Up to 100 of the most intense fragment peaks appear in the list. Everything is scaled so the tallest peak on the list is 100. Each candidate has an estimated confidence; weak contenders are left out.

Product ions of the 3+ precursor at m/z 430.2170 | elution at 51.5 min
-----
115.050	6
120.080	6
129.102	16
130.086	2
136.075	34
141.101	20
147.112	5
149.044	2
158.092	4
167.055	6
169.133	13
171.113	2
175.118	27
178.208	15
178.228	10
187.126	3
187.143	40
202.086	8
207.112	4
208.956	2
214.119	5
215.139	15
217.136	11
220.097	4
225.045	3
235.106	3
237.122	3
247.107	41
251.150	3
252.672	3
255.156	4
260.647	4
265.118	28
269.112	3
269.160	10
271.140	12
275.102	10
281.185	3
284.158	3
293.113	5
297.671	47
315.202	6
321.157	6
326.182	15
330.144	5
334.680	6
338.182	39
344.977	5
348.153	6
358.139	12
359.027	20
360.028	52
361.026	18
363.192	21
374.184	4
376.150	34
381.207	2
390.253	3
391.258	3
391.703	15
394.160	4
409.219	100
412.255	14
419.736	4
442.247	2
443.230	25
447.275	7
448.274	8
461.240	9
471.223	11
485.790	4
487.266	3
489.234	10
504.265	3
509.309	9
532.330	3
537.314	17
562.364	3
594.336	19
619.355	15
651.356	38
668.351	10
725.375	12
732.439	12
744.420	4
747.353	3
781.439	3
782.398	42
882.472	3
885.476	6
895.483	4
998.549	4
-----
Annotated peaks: {"136.075": "imm Y", "158.092": "y1-NH3+", "175.118": "y1+", "265.118": "a2+", "275.102": "b2-H2O+", "293.113": "b2+", "321.157": "y2-NH3+", "326.182": "y4++", "338.182": "y2+", "376.150": "b3-H2O+", "391.703": "y5++", "394.160": "b3+", "409.219": "y3+", "487.266": "int(LMK[GG])", "489.234": "b4-H2O+", "651.356": "y4+", "782.398": "y5+", "895.483": "y6+"}
Match: EYTLMK[GG]AYR [high]
Modified residues: a diglycine remnant of ubiquitin on K6
Chemical formula: C57H89N15O17S
Mass error: +0.8 ppm
Matched intensity: 37%
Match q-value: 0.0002
Organism: Homo sapiens
Precursor neutral mass: 1287.629 Da
Order not fixed by the main ion series: E1-Y2

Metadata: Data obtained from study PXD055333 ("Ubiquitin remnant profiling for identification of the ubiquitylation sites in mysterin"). The sample analysed here came from Homo sapiens. Conditions of this sample: strain: HEK293T; material: cells; genotype: mysterin ATPase mutant (K2426A/K2775A) overexpression; extract: K-ε-GG ubiquitin remnant peptide enrichment. Digestion of the proteins employed trypsin. Run on Orbitrap Fusion Lumos, fragmented with HCD.